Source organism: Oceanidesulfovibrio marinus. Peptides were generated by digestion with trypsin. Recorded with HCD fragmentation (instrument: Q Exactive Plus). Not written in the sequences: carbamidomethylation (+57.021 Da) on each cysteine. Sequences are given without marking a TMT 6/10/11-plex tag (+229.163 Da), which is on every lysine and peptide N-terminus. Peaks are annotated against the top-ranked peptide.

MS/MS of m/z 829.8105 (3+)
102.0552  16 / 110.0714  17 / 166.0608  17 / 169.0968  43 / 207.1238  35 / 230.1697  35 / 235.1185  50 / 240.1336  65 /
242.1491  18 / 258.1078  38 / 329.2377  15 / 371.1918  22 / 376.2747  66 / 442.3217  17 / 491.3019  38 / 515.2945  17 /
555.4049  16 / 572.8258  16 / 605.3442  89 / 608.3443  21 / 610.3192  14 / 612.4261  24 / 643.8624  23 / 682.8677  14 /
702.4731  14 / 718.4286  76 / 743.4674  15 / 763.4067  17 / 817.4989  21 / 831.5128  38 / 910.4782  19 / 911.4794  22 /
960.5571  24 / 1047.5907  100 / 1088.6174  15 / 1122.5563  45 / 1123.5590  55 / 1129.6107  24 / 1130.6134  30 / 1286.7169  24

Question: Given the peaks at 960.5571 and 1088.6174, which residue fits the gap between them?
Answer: A difference of 128.0603 is observed; it matches glutamine (Q), residue mass 128.0586.

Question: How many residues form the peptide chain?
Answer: The peptide has 18 residues.

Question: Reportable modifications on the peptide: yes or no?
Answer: No modifications to list.

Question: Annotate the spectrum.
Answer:
1047.5907  b7
605.3442  y3
718.4286  y4
376.2747  y1
240.1336  int. PAA
169.0968  int. PA
258.1078  int. QE
831.5128  y5
491.3019  y2
230.1697  cleaved tag
960.5571  y6
1286.7169  b10
371.1918  int. LQE
817.4989  b5
242.1491  int. LQ
442.3217  b2
555.4049  b3
102.0552  imm(E)
1088.6174  y7
610.3192  int. PAALQE
702.4731  b4

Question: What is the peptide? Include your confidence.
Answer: LVLFDTEPAALQEILNDK - almost certain
Another precursor seems to contribute: VLGIMQEEPHPDFPGVSTFR (3+), giving b4 612.4261, b5 743.4674, y7 763.4067, y8 910.4782, y10 1122.5563, b8 1129.6107